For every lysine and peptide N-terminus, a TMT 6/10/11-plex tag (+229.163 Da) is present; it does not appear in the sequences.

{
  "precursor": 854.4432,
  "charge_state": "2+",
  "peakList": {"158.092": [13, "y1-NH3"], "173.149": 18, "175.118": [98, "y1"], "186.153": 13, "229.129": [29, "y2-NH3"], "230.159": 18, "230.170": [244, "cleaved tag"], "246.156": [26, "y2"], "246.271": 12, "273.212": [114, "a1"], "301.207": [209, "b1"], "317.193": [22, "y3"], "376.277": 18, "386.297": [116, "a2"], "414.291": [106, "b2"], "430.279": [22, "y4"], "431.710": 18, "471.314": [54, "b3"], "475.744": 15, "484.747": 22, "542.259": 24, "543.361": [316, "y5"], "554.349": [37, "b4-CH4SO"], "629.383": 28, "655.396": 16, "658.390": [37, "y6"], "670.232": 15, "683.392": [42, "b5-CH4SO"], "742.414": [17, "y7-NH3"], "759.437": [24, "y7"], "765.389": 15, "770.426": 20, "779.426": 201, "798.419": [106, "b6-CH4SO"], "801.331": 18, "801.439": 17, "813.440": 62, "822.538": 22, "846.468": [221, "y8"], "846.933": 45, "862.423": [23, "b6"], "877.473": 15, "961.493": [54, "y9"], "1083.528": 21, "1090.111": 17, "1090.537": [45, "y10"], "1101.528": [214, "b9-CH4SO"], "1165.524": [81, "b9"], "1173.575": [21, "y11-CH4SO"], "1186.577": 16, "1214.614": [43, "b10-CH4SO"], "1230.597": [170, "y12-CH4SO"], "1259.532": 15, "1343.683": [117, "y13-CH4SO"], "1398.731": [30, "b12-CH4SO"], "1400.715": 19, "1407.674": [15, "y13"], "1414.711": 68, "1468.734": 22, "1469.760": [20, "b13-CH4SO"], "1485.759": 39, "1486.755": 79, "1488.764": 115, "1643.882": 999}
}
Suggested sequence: AIGM(ox)EDSTDLLAAR (0.99)
Modified residues: oxidation on M4; Explained intensity: 57%; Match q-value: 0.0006; Precursor neutral mass: 1706.872 Da; Residues the ladder does not order: none

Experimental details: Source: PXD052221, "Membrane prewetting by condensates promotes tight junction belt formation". This sample is of Canis lupus familiaris origin. Sample details: strain: MDCK-II. Enzyme used for proteolysis: trypsin. Spectra were acquired on Orbitrap Fusion Lumos.